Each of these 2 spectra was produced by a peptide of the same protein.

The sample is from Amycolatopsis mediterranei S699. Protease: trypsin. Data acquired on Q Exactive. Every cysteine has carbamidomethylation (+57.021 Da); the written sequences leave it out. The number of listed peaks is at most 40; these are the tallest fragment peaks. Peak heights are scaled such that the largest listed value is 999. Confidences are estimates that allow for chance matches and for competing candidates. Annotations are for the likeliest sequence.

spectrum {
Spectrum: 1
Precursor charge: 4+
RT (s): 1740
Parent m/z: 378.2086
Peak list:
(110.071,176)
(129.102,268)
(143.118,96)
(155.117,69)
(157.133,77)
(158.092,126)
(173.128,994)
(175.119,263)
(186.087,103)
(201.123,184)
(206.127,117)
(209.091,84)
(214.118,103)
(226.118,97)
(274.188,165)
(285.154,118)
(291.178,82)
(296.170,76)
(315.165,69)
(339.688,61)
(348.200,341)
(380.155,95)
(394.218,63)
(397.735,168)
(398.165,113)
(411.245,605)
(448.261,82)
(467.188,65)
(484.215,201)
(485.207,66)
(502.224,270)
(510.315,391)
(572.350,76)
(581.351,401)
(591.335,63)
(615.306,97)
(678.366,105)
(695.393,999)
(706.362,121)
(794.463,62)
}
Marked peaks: 175.119 -> y1, 274.188 -> y2, 411.245 -> y3, 206.127 -> y3^2, 510.315 -> y4, 581.351 -> y5, 291.178 -> y5^2, 695.393 -> y6, 348.200 -> y6^2, 794.463 -> y7, 397.735 -> y7^2, 448.261 -> y8^2, 502.224 -> b5, 615.306 -> b6, 158.092 -> y1-17, 394.218 -> y3-17, 678.366 -> y6-17, 339.688 -> y6-17^2, 226.118 -> b2-17, 398.165 -> b4-17, 484.215 -> b5-18, 173.128 -> int. SL-28, 186.087 -> int. NA, 201.123 -> int. SL, 214.118 -> int. VN, 285.154 -> int. VNA, 315.165 -> int. TVN, 110.071 -> imm H
Candidate sequences:
1) NKDGSLTVNAVHVR	0.98

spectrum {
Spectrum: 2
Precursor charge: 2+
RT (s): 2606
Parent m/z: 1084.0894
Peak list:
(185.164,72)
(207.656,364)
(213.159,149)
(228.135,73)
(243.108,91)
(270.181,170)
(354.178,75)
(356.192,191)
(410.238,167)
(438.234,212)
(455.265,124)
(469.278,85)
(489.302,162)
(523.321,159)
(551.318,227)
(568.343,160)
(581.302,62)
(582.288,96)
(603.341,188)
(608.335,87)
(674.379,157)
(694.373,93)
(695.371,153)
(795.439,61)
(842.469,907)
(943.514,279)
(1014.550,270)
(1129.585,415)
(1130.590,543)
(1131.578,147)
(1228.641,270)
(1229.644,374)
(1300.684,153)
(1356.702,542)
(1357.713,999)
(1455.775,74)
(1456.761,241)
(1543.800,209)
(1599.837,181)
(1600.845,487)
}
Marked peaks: 489.302 -> y4, 603.341 -> y5, 674.379 -> y6, 842.469 -> y8, 943.514 -> y9, 1014.550 -> y10, 1129.585 -> y11, 1228.641 -> y12, 1356.702 -> y14, 1455.775 -> y15, 1599.837 -> y17, 213.159 -> b2, 270.181 -> b3, 455.265 -> b5, 568.343 -> b6, 438.234 -> b5-17, 551.318 -> b6-17, 608.335 -> b7-17, 695.371 -> b8-17, 185.164 -> a2, 228.135 -> int. NL, 243.108 -> int. GAN, 354.178 -> int. PAAN, 356.192 -> int. GANL, 1130.590 -> y11 13C, 1229.644 -> y12 13C
Candidate sequences:
1) LVGANLGSVGAVDATPAANTQIK	0.99

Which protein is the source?
Secreted protein (RAM_03835, A0A9R0NRF1).

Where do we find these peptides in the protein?
LVGANLGSVGAVDATPAANTQIK (139-161), NKDGSLTVNAVHVR (180-193).

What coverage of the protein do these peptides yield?
They cover 37 of 255 residues (15%).